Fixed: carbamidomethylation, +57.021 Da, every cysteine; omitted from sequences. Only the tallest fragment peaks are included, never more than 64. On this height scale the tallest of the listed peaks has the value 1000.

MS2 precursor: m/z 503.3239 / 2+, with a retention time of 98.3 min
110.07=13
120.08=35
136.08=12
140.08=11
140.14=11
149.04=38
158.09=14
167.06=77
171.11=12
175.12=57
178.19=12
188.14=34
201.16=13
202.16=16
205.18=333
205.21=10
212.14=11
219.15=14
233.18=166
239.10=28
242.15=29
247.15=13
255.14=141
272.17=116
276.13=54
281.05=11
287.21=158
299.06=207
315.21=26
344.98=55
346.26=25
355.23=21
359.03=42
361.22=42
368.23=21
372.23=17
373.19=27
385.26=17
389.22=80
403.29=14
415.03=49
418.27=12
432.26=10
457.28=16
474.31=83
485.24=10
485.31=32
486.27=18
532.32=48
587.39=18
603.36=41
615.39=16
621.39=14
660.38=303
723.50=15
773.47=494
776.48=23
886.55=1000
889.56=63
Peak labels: 120.08 immonium F, 158.09 y1-NH3+, 171.11 internal LG, 175.12 y1+, 205.18 a2+, 233.18 b2+, 242.15 internal LGA, 255.14 y2-NH3+, 272.17 y2+, 276.13 internal GAF, 346.26 b3+, 355.23 internal LLGA, 368.23 y3-NH3+, 385.26 y3+, 389.22 internal LGAF, 403.29 b4+, 532.32 y4+, 603.36 y5+, 621.39 b6+, 660.38 y6+, 773.47 y7+, 886.55 y8+
Shortlist:
#1 [Dimethyl:2H(4)]-SLLGAFIPR (fairly confident, 90%)
Mods: a deuterated dimethyl label on the N-terminus
Calculated mass: 1004.6321 Da
Precursor mass error: +1.2 ppm
Backbone bonds with an ion: 8 of 8
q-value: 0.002
Protein match: Testican-1 (Spock1, Q62288)
Taxon: Mus musculus
Precursor neutral mass: 1004.633 Da
Stretches of unproven order: none

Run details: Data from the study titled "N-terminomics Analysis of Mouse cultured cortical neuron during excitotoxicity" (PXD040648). Sample: Mus musculus. Sample details: strain: C57BL/6; material: primary cortical neurons (embryonic, 7 days in vitro); medium: neurobasal medium with B27; extract: N-terminal peptide enrichment (TAILS); fraction: fraction 2. Digestion: trypsin. Tandem mass spectra were obtained on LTQ Orbitrap by means of HCD fragmentation.